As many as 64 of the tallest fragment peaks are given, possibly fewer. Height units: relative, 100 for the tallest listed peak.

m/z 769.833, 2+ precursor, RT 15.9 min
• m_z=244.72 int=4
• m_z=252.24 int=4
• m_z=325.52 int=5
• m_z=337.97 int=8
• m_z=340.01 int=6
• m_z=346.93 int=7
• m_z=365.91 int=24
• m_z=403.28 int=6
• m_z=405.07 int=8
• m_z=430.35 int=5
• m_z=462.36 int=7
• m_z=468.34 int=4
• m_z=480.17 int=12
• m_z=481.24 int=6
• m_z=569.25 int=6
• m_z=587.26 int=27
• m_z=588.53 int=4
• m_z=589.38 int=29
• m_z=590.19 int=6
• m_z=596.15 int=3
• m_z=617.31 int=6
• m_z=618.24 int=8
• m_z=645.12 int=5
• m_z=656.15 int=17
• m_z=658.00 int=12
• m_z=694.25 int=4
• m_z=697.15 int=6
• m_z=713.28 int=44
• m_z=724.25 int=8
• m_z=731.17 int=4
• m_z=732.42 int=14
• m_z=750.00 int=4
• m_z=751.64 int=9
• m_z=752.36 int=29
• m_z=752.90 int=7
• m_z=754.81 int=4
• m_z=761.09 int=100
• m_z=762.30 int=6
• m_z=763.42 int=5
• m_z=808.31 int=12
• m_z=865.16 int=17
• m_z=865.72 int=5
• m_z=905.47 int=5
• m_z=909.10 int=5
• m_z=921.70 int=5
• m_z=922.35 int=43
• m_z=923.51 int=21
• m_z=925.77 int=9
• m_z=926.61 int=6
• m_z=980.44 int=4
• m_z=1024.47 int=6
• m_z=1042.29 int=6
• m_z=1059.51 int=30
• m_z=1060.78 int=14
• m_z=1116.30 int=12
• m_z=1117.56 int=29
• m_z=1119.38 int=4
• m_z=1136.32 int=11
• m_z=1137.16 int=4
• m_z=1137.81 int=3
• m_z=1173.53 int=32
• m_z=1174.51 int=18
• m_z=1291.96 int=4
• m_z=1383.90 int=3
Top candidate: GGGGHGGHGGGGYQGGGGR, very strong, 99%
Molecular formula: C60H87N27O22
Theoretical neutral mass: 1537.6519 Da
Bond coverage: 8 of 18
Observed mass: 1537.651 Da
Termini: one end was not made by the enzyme
Residues the ladder does not order: G1-H5, Y13-Q14, G15-R19
Fragment matches: 337.97 = a5+ or b9++ | 365.91 = b5+ | 403.28 = y5+ | 405.07 = b6-H2O+ | 480.17 = b7+ | 587.26 = y14++ | 589.38 = a8+ | 617.31 = b8+ | 656.15 = b9-H2O+ or y15++ | 694.25 = y7+ | 713.28 = b10-H2O+ or y17++ | 731.17 = b10+ | 761.09 = prec-H2O++ | 808.31 = y9+ | 865.16 = y10+ | 905.47 = y11-NH3+ | 922.35 = y11+ | 923.51 = y11+ 13C | 980.44 = a13+ | 1042.29 = y12-NH3+ | 1059.51 = y12+ | 1116.30 = y13+ | 1119.38 = b14-NH3+ | 1136.32 = b14+ | 1137.16 = b14+ 13C | 1173.53 = y14+ | 1174.51 = y14+ 13C

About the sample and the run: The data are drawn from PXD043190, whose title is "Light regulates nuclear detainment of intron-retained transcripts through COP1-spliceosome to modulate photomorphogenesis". Derived from Arabidopsis thaliana. The sample: genotype: DCS5 overexpression (YFP tag); treatment: immunoprecipitation bait DCS5 (YFP tag). Enzymatic digestion was performed using trypsin. Fragmentation by HCD; spectra measured on Orbitrap Fusion. Low-resolution MS/MS; allow 0.5 m/z on fragment masses.